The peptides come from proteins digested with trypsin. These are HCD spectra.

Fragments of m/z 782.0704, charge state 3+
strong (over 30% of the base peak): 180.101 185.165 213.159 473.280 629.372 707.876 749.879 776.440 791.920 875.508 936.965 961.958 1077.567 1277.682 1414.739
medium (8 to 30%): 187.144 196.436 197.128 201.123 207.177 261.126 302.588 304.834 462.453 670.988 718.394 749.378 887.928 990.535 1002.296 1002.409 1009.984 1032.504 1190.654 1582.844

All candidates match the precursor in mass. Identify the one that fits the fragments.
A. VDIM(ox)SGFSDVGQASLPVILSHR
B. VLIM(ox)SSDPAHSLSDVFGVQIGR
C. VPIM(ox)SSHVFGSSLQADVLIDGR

Candidate B. Matches among the b and y ions: 0 for A, 14 for B and 1 for C.

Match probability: 0.99
What each peak is: 629.372 = y6, 776.440 = y7, 875.508 = y8, 990.535 = y9, 1077.567 = y10, 1190.654 = y11, 1277.682 = y12, 1414.739 = y13, 707.876 = y13 2+, 1582.844 = y15, 791.920 = y15 2+, 1009.984 = y19 2+, 213.159 = b2, 473.280 = b4, 185.165 = a2, 201.123 = internal-SL, 261.126 = internal-IM(ox)